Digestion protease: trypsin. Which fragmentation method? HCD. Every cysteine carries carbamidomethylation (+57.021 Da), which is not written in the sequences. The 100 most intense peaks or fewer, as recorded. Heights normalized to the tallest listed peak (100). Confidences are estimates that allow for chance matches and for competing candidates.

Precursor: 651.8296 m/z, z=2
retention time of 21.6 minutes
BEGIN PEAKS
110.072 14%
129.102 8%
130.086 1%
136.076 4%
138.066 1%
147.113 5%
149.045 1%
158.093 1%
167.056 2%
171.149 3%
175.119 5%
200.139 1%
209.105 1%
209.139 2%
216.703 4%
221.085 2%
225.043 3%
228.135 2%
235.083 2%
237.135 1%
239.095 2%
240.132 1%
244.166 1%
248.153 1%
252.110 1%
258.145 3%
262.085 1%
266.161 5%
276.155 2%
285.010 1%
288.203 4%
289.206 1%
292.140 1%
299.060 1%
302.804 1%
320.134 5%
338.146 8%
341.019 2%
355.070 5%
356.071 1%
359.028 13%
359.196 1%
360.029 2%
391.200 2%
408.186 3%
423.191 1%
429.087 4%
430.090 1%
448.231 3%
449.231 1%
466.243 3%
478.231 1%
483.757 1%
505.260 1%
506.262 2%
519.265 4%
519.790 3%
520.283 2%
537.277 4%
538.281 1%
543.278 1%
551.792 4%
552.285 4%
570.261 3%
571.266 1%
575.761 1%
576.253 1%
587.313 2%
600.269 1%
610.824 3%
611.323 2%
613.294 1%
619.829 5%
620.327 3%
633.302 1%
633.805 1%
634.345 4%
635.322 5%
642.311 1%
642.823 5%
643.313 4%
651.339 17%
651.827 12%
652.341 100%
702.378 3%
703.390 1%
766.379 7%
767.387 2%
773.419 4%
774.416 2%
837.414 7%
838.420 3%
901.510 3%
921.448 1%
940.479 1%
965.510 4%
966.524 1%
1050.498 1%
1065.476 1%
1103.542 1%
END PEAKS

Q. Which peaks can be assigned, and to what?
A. 110.07 = imm. H, 129.10 = y1-H2O, 130.09 = y1-NH3, 147.11 = y1, 258.15 = y2-H2O, 276.16 = y2, 320.13 = b3-H2O, 338.15 = b3, 423.19 = y3, 448.23 = b4-H2O, 449.23 = b4-H2O iso1, 466.24 = b4, 506.26 = y4-CH4SO, 519.27 = b5-H2O, 519.79 = y9-CH4SO^2+, 537.28 = b5, 538.28 = b5 iso1, 543.28 = y9-NH3^2+, 551.79 = y9^2+, 570.26 = y4, 571.27 = y4 iso1, 587.31 = y10^2+, 619.83 = precursor-CH4SO^2+, 620.33 = precursor-CH4SO^2+ iso1, 642.82 = precursor-H2O^2+, 643.31 = precursor-NH3^2+, 651.83 = precursor^2+, 702.38 = y6-CH4SO, 766.38 = y6, 767.39 = y6 iso1, 773.42 = y7-CH4SO, 774.42 = y7-CH4SO iso1, 837.41 = y7, 838.42 = y7 iso1, 901.51 = y8-CH4SO, 965.51 = y8

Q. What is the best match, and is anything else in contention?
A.
  EAHKAPVFM(ox)EK 0.99